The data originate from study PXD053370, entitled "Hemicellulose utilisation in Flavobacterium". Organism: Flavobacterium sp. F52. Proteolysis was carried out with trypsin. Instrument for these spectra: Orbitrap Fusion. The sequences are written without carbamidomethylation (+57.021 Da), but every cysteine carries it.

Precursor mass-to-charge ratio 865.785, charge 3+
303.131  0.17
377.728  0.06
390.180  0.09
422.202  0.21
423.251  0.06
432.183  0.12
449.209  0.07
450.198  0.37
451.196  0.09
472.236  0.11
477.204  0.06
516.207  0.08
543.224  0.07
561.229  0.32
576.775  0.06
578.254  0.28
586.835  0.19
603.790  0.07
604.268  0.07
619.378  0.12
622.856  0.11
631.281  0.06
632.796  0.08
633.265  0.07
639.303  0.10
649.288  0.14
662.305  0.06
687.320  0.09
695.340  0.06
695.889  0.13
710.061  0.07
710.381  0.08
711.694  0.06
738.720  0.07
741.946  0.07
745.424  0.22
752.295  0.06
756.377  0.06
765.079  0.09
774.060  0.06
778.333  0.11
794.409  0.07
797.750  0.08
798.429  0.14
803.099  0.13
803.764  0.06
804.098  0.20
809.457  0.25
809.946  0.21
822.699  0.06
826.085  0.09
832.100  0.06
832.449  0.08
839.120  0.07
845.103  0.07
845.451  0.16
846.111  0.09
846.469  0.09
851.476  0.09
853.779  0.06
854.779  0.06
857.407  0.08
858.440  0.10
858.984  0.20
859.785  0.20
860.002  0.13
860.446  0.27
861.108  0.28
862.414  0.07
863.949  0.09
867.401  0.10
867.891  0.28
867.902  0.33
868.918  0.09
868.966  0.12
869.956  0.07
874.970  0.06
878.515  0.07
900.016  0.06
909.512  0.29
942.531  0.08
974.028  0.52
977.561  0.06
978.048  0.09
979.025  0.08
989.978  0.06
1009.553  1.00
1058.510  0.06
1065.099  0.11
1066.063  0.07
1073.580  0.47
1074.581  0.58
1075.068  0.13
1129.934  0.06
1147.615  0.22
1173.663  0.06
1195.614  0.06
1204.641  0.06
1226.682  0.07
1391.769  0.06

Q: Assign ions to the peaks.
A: 303.131 b3, 422.202 a4, 432.183 b4-H2O, 450.198 b4, 477.204 SNFQ internal, 561.229 b5-NH3, 578.254 b5, 586.835 y10++, 619.378 y5, 631.281 b6-H2O, 649.288 b6, 695.889 y12++, 745.424 y13++, 765.079 y20+++, 778.333 b7, 809.457 y14++, 832.100 y22+++, 858.984 y15++, 859.785 precursor-H2O+++, 909.512 y16++, 974.028 y17++, 1009.553 y18++, 1073.580 y19++, 1195.614 y21-NH3++, 1226.682 y11-NH3

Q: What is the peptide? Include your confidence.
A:
#1 TSNFQAETVQVFAPVNKDILM[Oxidation]VK [0.99]